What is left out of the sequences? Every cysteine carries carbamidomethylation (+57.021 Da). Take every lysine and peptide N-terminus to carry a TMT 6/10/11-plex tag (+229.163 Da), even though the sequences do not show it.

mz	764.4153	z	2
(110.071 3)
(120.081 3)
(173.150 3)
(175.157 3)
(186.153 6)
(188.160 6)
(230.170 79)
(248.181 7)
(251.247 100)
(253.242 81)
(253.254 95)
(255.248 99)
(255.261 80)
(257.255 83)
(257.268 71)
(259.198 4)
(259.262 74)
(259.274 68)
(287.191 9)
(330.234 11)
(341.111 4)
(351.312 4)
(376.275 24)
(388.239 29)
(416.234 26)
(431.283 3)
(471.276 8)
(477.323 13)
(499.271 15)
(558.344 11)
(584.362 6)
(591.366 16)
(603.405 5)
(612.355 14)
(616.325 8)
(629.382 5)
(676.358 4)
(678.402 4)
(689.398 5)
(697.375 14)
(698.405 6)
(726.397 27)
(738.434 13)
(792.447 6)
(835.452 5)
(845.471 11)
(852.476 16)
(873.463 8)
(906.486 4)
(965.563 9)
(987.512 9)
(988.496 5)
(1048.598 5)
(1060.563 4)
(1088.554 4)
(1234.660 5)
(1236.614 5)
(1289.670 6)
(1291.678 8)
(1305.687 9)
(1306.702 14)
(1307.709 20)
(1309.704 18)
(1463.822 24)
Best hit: GEM[Oxidation]LNFNTK (confidence 90%)
PTMs: oxidation on M3; Monoisotopic mass: 1526.8169 Da; Mass error: -0.5 ppm; Explained intensity: 25%; Cleavages seen: 8 of 8; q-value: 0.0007; Protein match: Uncharacterized protein (MGAL_10B092382B, A0A8B6HP92); Measured neutral mass: 1526.816 Da
Fragment assignments:
120.08	imm F
230.17	tag ion
259.20	a1
287.19	b1
376.28	y1
388.24	a2
416.23	b2
477.32	y2
499.27	b3-CH4SO
591.37	y3
612.36	b4-CH4SO
676.36	b4
726.40	b5-CH4SO
738.43	y4
835.45	y5-NH3
852.48	y5
873.46	b6-CH4SO
965.56	y6
987.51	b7-CH4SO
1048.60	y7-CH4SO
1088.55	b8-CH4SO

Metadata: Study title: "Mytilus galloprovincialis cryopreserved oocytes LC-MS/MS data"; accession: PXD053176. Derived from Mytilus galloprovincialis. The proteins were cleaved with trypsin. Acquisition instrument: LTQ Orbitrap Elite.